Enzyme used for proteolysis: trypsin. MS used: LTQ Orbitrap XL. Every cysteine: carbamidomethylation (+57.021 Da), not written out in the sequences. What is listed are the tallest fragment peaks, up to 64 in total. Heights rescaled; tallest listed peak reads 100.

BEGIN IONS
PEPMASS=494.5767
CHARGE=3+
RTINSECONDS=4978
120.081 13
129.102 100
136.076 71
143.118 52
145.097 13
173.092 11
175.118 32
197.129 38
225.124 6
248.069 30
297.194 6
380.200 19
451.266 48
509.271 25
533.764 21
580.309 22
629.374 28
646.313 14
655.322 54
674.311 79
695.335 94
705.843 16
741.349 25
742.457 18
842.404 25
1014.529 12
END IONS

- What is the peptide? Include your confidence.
  - ATTRDEIN[+0.9840]EYLR	high, 99%

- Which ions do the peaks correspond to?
  - 136.076: imm(Y)
- 145.097: a2
- 173.092: b2
- 175.118: y1
- 451.266: y3
- 580.309: y4
- 646.313: y10-H2O++
- 655.322: y10++
- 674.311: b6
- 695.335: y5
- 705.843: y11++

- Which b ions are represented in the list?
  b2 and b6.

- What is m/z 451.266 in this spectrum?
  Ion y3 is the peak at m/z 451.266: the last 3 residues (YLR), charge 1+.

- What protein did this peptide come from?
  Glyceraldehyde-3-phosphate dehydrogenase (gapB, Q88KZ0), residues 397 to 408.